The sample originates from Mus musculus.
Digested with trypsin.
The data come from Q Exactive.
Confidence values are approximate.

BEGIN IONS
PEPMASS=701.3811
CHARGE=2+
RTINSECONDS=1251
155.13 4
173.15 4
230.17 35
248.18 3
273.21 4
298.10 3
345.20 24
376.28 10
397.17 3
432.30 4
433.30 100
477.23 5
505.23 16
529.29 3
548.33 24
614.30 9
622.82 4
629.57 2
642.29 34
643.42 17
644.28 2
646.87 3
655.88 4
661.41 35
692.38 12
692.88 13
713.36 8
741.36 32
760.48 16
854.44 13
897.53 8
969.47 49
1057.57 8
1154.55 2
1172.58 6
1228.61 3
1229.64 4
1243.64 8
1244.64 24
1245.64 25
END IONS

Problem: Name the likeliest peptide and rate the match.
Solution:
1. [TMT6plex]-DC[Carbamidomethyl]HVIDGK[TMT6plex], almost certain

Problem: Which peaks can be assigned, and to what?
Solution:
- 433.30: y2
- 969.47: b6
- 661.41: y4
- 230.17: intact tag
- 642.29: b3
- 741.36: b4
- 345.20: b1
- 548.33: y3
- 505.23: b2
- 760.48: y5
- 854.44: b5
- 692.88: precursor-H2O 2+ M+1
- 692.38: precursor-H2O 2+
- 376.28: y1
- 614.30: a3
- 1057.57: y7
- 713.36: a4
- 897.53: y6
- 477.23: a2
- 397.17: internal C[Carbamidomethyl]HV
- 298.10: internal C[Carbamidomethyl]H
- 529.29: y7 2+

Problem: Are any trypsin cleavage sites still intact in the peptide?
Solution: The peptide contains none.

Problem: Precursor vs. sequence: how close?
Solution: Referenced to the computed m/z of 701.3817, the error is -0.8 ppm.

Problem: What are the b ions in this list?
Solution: b1, b2, b3, b4, b5 and b6.